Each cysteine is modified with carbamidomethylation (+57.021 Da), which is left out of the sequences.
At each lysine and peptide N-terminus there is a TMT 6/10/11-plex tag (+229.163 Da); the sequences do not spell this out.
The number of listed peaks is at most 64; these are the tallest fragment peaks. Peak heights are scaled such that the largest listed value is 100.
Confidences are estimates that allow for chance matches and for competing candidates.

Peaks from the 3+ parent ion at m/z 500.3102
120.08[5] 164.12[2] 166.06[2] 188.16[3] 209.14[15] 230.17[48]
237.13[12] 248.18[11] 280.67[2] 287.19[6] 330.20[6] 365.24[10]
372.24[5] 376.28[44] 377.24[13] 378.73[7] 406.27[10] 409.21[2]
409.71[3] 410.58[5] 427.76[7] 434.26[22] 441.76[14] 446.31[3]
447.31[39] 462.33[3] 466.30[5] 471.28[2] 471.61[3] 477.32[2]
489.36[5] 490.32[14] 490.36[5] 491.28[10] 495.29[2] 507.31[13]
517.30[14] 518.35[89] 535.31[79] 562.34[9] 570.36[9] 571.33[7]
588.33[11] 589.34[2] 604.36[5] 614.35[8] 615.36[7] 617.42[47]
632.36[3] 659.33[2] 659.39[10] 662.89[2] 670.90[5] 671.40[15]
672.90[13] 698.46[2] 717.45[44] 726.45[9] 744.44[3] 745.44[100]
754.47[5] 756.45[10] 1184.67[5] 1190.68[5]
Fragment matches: 376.28: y1, 447.31: y2, 518.35: y3, 617.42: y4, 754.47: y5, 287.19: b1, 434.26: b2, 535.31: b3, 632.36: b4, 745.44: b5, 441.76: b6(2+), 517.30: b3-H2O, 614.35: b4-H2O, 406.27: a2, 507.31: a3, 604.36: a4, 717.45: a5, 209.14: internal-HV-CO, 237.13: internal-HV, 589.34: internal-PLHVAA, 120.08: immonium F, 230.17: tag ion
Plausible peptides:
1. GFTPLHVAAK - very strong, 99%
Chemical formula: C65[13C]8H117N15[15N]2O16
Explained intensity: 71%
Observed mass: 1497.909 Da
Residues the ladder does not order: none

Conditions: In terms of species, the sample is from Homo sapiens. Sample conditions: material: lung tissue; clinical group: never-smoker lung adenocarcinoma without EGFR or ALK alteration; extract: tryptic peptides, high-pH reversed-phase fraction, global proteome; fraction: 23. Peptides were produced with trypsin as the protease. Spectra were acquired by HCD fragmentation; the instrument was Q Exactive.